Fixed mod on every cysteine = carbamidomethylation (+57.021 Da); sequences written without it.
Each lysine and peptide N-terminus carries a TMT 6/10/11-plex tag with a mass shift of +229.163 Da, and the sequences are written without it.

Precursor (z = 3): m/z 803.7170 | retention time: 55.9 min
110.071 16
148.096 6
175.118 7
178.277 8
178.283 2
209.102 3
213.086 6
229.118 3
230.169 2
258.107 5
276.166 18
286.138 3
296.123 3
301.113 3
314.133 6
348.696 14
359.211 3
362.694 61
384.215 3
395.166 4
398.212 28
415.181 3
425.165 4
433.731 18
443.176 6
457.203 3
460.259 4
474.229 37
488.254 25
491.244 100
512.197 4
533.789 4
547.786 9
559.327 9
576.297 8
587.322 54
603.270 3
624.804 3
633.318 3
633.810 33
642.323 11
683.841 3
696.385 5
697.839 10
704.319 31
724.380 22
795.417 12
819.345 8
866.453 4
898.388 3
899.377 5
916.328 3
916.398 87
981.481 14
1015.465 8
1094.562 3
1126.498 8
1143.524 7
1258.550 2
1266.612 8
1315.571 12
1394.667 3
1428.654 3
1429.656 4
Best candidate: EEVHAADLGDQVPDTES[Dehydrated]ETR, likely, 65%; else EEVHAADLGDQVPDTESE[Dehydrated]TR, unlikely, 25%
The doubt is over which residue is modified.
Protein: Complement C3 (C3, A0A8C0NYP3)
Position in protein: 1010-1029
Neutral mass: 2408.129 Da
Identified fragments, taking the likeliest candidate:
110.071 16 Imm-H
148.096 6 ?
175.118 7 y1
178.277 8 ?
178.283 2 ?
209.102 3 internal-HA
213.086 6 internal-PD
229.118 3 internal-EV
230.169 2 intact tag
258.107 5 internal-AAD
276.166 18 y2
286.138 3 internal-DLG
296.123 3 internal-PDT-H2O
301.113 3 internal-GDQ
314.133 6 internal-PDT
348.696 14 ?
359.211 3 b1
362.694 61 b4++
384.215 3 ?
395.166 4 internal-HAAD
398.212 28 b5++
415.181 3 ?
425.165 4 ?
433.731 18 b6++
443.176 6 internal-PDTE
457.203 3 y4-NH3
460.259 4 a2
474.229 37 y4
488.254 25 b2
491.244 100 b7++
512.197 4 internal-PDTES[Dehydrated]
533.789 4 ?
547.786 9 b8++
559.327 9 a3
576.297 8 b9++
587.322 54 b3
603.270 3 y5
624.804 3 b10-H2O++
633.318 3 ?
633.810 33 b10++
642.323 11 ?
683.841 3 ?
696.385 5 a4
697.839 10 b11++
704.319 31 y6
724.380 22 b4
795.417 12 b5
819.345 8 y7
866.453 4 b6
898.388 3 y8-H2O
899.377 5 y8-NH3
916.328 3 ?
916.398 87 y8
981.481 14 b7
1015.465 8 y9
1094.562 3 b8
1126.498 8 y10-NH3
1143.524 7 y10
1258.550 2 y11
1266.612 8 b10
1315.571 12 y12
1394.667 3 b11
1428.654 3 y13
1429.656 4 y13 13C

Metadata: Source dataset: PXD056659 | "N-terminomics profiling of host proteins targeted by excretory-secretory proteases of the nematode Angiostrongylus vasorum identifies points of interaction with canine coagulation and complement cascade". The study's record names Canis lupus familiaris and Angiostrongylus vasorum. Sample conditions: material: serum; health: healthy; tmt channels: Angiostrongylus vasorum ESP-treated and PBS control, 5 dogs each; extract: post-polymer N-terminal peptides (TAILS). Enzyme: trypsin. Instrument = Orbitrap Fusion Lumos; fragmentation = HCD.